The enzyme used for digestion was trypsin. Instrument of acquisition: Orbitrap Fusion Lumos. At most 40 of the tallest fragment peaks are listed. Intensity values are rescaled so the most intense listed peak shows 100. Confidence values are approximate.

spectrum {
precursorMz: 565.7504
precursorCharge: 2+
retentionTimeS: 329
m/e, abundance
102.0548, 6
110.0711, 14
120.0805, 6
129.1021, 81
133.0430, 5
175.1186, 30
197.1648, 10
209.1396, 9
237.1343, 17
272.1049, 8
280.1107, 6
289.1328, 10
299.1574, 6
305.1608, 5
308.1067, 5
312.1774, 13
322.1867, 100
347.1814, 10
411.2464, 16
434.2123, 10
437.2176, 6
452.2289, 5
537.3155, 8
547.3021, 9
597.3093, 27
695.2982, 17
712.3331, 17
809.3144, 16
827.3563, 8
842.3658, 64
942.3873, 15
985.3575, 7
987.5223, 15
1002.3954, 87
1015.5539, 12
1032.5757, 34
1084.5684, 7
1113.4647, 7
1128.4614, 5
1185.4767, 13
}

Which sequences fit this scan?
KC[+57.0215]FEEDFR (99%)

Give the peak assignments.
| m/z | ion |
|---|---|
| 322.1867 | y2 |
| 1002.3954 | y7 |
| 842.3658 | y6 |
| 175.1186 | y1 |
| 695.2982 | y5 |
| 809.3144 | b6 |
| 289.1328 | b2 |
| 272.1049 | b2-NH3 |
| 102.0548 | E immonium |
| 280.1107 | C[+57.0215]F-CO internal |
| 120.0805 | F immonium |
| 437.2176 | y3 |
| 133.0430 | C(cam) immonium |
| 305.1608 | y2-NH3 |
| 308.1067 | C[+57.0215]F internal |

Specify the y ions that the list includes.
y1, y2, y3, y5, y6 and y7.